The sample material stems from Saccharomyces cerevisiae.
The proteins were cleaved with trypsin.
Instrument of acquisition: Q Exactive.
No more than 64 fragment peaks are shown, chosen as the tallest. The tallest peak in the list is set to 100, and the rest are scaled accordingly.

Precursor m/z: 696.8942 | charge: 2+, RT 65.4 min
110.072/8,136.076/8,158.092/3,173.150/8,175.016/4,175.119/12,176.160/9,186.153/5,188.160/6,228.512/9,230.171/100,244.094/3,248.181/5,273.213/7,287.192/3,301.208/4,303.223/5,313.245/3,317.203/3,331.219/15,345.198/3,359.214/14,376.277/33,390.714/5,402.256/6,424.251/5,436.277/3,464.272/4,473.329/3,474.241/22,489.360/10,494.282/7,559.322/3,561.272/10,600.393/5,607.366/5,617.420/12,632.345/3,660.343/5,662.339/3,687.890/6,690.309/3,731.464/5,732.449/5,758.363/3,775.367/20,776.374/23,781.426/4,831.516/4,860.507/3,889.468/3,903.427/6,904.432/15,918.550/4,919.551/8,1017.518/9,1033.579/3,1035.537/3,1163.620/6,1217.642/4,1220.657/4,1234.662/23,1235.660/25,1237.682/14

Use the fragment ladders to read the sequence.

With m/z 696.8942 and charge 2+, the precursor has a neutral mass of 1391.774 Da.

y ions, from the C-terminus, starting at water plus a proton (19.018):
y1 376.277: +357.259 = K(+229.16)
y3 617.420: +241.143 = perhaps L/I + Q (order unknown)
y4 731.464: +114.044 = N
y5 860.507: +129.043 = E
Difference between MH+ and the last y ion: 532.27 = residues left unassigned

b ions in order from the N-terminus, measured from a proton (1.007):
b1 301.208: +300.201 = A with the terminal +229.16
b2 402.256: +101.048 = T
b4 662.339: +260.083 = perhaps E + M (order unknown)
b6 889.468: +227.129 = perhaps A + R, or L/I + N, or Q + V (order unknown)
b7 1017.518: +128.050 = Q
From the final b ion to the whole peptide (MH+ minus water): 357.25 = K(+229.16)

From b 402.256, y 860.507 and the neutral mass: 131.03 = M
From b 889.468, y 617.420 and the neutral mass: 113.10 = L/I

So the match is (tmt)-ATMENIQK(tmt), and its mass works out to 1391.785 Da. The steps do not tell L from I, so the letters chosen there are not shown by the ladders.

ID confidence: 99%
Ions assigned: 230.17: intact tag, 273.21: a1, 301.21: b1, 376.28: y1, 402.26: b2, 600.39: y3-NH3, 617.42: y3, 662.34: b4, 687.89: p-H2O^2, 731.46: y4, 860.51: y5, 889.47: b6, 1017.52: b7